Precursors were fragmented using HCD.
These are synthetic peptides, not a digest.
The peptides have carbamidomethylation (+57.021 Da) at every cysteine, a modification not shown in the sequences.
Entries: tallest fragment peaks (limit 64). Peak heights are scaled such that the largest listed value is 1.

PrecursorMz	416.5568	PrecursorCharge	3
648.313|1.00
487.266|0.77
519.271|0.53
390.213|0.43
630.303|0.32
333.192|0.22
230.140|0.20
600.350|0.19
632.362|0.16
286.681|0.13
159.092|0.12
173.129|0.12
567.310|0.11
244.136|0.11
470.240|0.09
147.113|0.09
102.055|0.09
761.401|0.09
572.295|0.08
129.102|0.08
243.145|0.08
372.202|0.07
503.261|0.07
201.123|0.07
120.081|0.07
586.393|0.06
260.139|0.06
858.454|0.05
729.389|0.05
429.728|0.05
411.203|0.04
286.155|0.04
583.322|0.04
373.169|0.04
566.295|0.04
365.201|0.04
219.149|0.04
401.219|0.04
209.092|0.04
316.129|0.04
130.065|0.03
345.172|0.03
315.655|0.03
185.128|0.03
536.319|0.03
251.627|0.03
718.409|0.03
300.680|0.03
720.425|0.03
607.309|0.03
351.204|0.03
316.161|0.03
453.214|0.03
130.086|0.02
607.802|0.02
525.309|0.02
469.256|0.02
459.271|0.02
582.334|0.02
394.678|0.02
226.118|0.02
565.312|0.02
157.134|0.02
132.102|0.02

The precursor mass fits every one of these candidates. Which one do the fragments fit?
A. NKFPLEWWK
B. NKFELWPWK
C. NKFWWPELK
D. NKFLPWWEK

A, peptide NKFPLEWWK. Looking at matched b and y ions, we get 18 for A, 9 for B, 7 for C and 10 for D.

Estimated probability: 99%
Matched peaks: y1 = 147.113; y2 = 333.192; y3 = 519.271; y3++ = 260.139; y4 = 648.313; y5 = 761.401; y6 = 858.454; y6++ = 429.728; y7++ = 503.261; y8++ = 567.310; b2 = 243.145; b3 = 390.213; b4 = 487.266; b4++ = 244.136; b5 = 600.350; b5++ = 300.680; b6 = 729.389; b6++ = 365.201; y1-H2O = 129.102; y1-NH3 = 130.086; y3-NH3++ = 251.627; y4-H2O = 630.303; y4-H2O++ = 315.655; b2-NH3 = 226.118; b3-H2O = 372.202; b4-H2O = 469.256; b4-NH3 = 470.240; b5-H2O = 582.334; b5-NH3 = 583.322; a4 = 459.271; internal-EW = 316.129; internal-WW-CO = 345.172; internal-WW = 373.169; imm(E) = 102.055; imm(F) = 120.081; imm(W) = 159.092